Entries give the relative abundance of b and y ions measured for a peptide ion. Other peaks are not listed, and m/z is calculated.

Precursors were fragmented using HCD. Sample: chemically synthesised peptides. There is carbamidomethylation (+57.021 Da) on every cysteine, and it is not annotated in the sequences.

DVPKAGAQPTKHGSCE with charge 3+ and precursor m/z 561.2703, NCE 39
915.399 (100) [y8]  589.203 (73) [y5]  308.091 (43) [y2]  734.354 (40) [y14++]  685.828 (34) [y13++]
215.103 (33) [b2]  148.060 (32) [y1]  458.203 (32) [y8++]  621.780 (25) [y12++]  717.298 (25) [y6]
818.346 (19) [y7]  1242.553 (13) [y12]  1171.516 (8) [y11]  586.262 (7) [y11++]  452.145 (6) [y4]
639.346 (6) [b7]  395.123 (5) [y3]  511.287 (4) [b5]  767.405 (3) [b8]  1114.495 (3) [y10]
568.309 (2) [b6]

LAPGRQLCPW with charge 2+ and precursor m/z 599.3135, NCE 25
507.253 (100) [y8++]  302.150 (46) [y2]  1013.499 (17) [y8]  896.477 (16) [b8]  185.128 (7) [b2]
462.181 (6) [y3]  736.446 (4) [b7]  542.771 (3) [y9++]  916.446 (2) [y7]  205.097 (2) [y1]
448.742 (1) [b8++]  497.269 (1) [b9++]  623.362 (1) [b6]  1084.536 (1) [y9]  495.304 (1) [b5]
859.424 (1) [y6]

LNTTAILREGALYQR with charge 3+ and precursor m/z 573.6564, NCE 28
746.418 (100) [y13++]  645.370 (51) [y11++]  695.894 (45) [y12++]  803.439 (38) [y14++]  609.851 (22) [y10++]
228.134 (21) [b2]  553.309 (16) [y9++]  496.767 (5) [y8++]  466.241 (4) [y3]  329.182 (4) [b3]
175.119 (2) [y1]  579.325 (2) [y4]  708.896 (2) [b13++]  707.383 (2) [y6]  836.426 (2) [y7]
650.362 (1) [y5]  501.267 (1) [b5]  303.178 (1) [y2]  290.166 (1) [y4++]  772.925 (1) [b14++]
430.230 (1) [b4]  1140.637 (1) [b11]  614.351 (1) [b6]  727.435 (1) [b7]  535.304 (1) [b10++]

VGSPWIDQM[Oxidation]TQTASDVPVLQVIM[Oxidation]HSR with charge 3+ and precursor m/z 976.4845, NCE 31
1195.662 (100) [y10]  598.334 (82) [y10++]  886.456 (28) [y7]  640.345 (27) [b6]  659.329 (22) [y5]
758.398 (22) [y6]  1144.554 (21) [y20++]  999.540 (20) [y8]  527.261 (19) [b5]  175.119 (18) [y1]
500.274 (17) [y8++]  546.245 (15) [y4]  1201.096 (12) [y21++]  262.151 (11) [y2]  399.210 (10) [y3]
1496.789 (10) [y13]  883.431 (9) [b8]  834.941 (9) [y15++]  1633.716 (9) [b15]  157.097 (9) [b2]
647.869 (7) [y11++]  755.372 (6) [b7]  1259.573 (6) [b11]  1030.466 (5) [b9]

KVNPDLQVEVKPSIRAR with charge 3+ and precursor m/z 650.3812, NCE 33
804.465 (100) [y14++]  175.119 (76) [y1]  861.487 (69) [y15++]  698.425 (55) [y12++]  699.426 (53) [y6]
911.021 (34) [y16++]  755.939 (18) [y13++]  463.798 (15) [y8++]  342.214 (15) [b3]  350.217 (14) [y6++]
228.171 (12) [b2]  641.883 (11) [y11++]  528.320 (10) [y9++]  246.156 (8) [y2]  414.264 (7) [y7++]
827.521 (6) [y7]  554.293 (6) [b5]  1023.547 (4) [b9]

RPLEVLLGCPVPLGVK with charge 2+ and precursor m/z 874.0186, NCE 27
513.340 (100) [y5]  1234.698 (85) [b11]  303.203 (23) [y3]  1038.576 (22) [b9]  1039.597 (15) [y10]
147.113 (12) [y1]  821.524 (12) [b7]  709.461 (11) [y7]  617.852 (10) [b11++]  1444.834 (9) [b13]
519.792 (8) [b9++]  246.181 (7) [y2]  926.513 (7) [y9]  878.546 (7) [b8]  751.432 (6) [b14++]
1501.856 (6) [b14]  1600.924 (5) [b15]  496.288 (5) [b4]  708.440 (5) [b6]  800.966 (5) [b15++]
666.379 (4) [b12++]  520.302 (4) [y10++]  1590.929 (3) [y15]  595.356 (3) [b5]  722.921 (3) [b13++]
568.318 (3) [b10++]  869.491 (3) [y8]  1251.749 (2) [y12]  1152.681 (2) [y11]  254.161 (2) [b2]
416.287 (2) [y4]  1135.629 (2) [b10]

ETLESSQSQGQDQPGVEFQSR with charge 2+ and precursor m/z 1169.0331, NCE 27
919.463 (100) [y8]  666.321 (36) [y5]  1347.629 (25) [y12]  537.278 (24) [y4]  1047.522 (18) [y9]
1162.549 (17) [y10]  262.151 (14) [y2]  1562.719 (13) [y14]  390.210 (12) [y3]  1475.687 (8) [y13]
775.347 (8) [b7]  822.410 (8) [y7]  1418.603 (7) [b13]  175.119 (7) [y1]  1290.607 (6) [y11]
473.224 (5) [b4]  990.437 (5) [b9]  344.182 (5) [b3]  765.389 (5) [y6]  1777.810 (4) [y16]
1053.988 (4) [y19++]  1572.677 (3) [b15]

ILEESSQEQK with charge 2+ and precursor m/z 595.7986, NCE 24
964.422 (100) [y8]  227.175 (67) [b2]  835.379 (31) [y7]  706.337 (24) [y6]  539.257 (16) [y9++]
356.218 (15) [b3]  1077.506 (15) [y9]  619.305 (11) [y5]  482.715 (9) [y8++]  485.261 (8) [b4]
147.113 (5) [y1]  404.214 (5) [y3]  275.171 (4) [y2]  532.273 (3) [y4]  572.293 (3) [b5]
1044.484 (2) [b9]  916.426 (2) [b8]  787.383 (2) [b7]  353.672 (1) [y6++]  659.325 (1) [b6]
418.193 (1) [y7++]

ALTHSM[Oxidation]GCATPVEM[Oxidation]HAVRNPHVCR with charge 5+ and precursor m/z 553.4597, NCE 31
573.284 (100) [y14+++]  859.422 (16) [y14++]  606.967 (14) [y15+++]  761.362 (9) [y12++]  623.323 (9) [y10++]
185.128 (7) [b2]  554.793 (7) [y9++]  540.933 (6) [y13+++]  810.896 (5) [y13++]  507.910 (5) [y12+++]
714.324 (5) [b7]  874.355 (4) [b8]  945.392 (4) [b9]  519.275 (4) [y8++]  523.723 (4) [b10++]
696.840 (4) [y11++]  782.373 (4) [y6]  437.681 (4) [b8++]  473.199 (3) [b9++]  657.302 (3) [b6]
630.646 (2) [y16+++]  469.741 (2) [y7++]  434.218 (2) [y3]  668.330 (2) [y5]  357.666 (2) [b7++]
175.119 (2) [y1]  334.668 (2) [y5++]  571.277 (2) [y4]  510.267 (1) [b5]  661.306 (1) [b18+++]
464.896 (1) [y11+++]  423.235 (1) [b4]  391.690 (1) [y6++]  909.946 (1) [y15++]  329.155 (1) [b6++]
286.176 (1) [b3]  415.884 (1) [y10+++]

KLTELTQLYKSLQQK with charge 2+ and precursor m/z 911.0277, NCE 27
846.980 (100) [y14++]  894.504 (92) [y7]  927.551 (91) [b8]  603.346 (84) [y5]  1236.695 (67) [y10]
731.441 (66) [y6]  585.361 (63) [b5]  275.171 (62) [y2]  837.975 (57) [b14++]  1007.588 (55) [y8]
1218.709 (50) [b10]  1090.614 (46) [b9]  814.467 (45) [b7]  1546.884 (43) [b13]  1349.779 (42) [y11]